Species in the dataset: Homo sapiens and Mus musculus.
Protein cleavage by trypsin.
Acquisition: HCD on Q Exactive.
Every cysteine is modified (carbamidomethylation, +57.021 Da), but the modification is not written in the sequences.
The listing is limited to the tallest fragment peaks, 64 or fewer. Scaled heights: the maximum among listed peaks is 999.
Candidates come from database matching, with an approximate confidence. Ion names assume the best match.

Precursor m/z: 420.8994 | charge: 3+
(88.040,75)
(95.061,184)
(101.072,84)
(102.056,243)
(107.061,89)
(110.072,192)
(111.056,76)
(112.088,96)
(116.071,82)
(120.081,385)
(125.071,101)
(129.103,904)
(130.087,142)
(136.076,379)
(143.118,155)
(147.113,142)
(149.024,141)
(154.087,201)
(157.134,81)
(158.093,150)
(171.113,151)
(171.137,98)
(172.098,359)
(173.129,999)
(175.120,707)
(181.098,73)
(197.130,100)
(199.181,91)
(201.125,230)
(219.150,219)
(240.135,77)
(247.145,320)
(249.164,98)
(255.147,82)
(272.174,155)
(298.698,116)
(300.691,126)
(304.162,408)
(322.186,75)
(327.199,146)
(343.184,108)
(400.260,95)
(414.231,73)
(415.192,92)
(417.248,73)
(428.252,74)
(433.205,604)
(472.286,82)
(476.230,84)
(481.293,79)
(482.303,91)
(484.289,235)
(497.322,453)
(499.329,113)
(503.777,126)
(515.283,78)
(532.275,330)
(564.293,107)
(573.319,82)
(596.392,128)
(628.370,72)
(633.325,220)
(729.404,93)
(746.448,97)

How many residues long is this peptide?
It has 11 residues.

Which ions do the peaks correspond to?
{"175.120": "y1", "304.162": "y2", "433.205": "y3", "532.275": "y4", "633.325": "y5", "201.125": "b2", "515.283": "b5", "628.370": "b6", "158.093": "y1-NH3", "415.192": "y3-H2O", "173.129": "a2", "428.252": "internal LKEG", "102.056": "imm(E)", "112.088": "imm(R-NH3)"}

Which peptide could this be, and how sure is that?
SLKEGLTVQ(+0.98)ER
Confidence: very high, 99%

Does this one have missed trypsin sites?
1; cleavage was missed after K3.

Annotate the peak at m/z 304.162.
Identity of m/z 304.162: y2 - the last 2 residues (ER), charge 1+.

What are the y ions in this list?
y1, y2, y3, y4 and y5.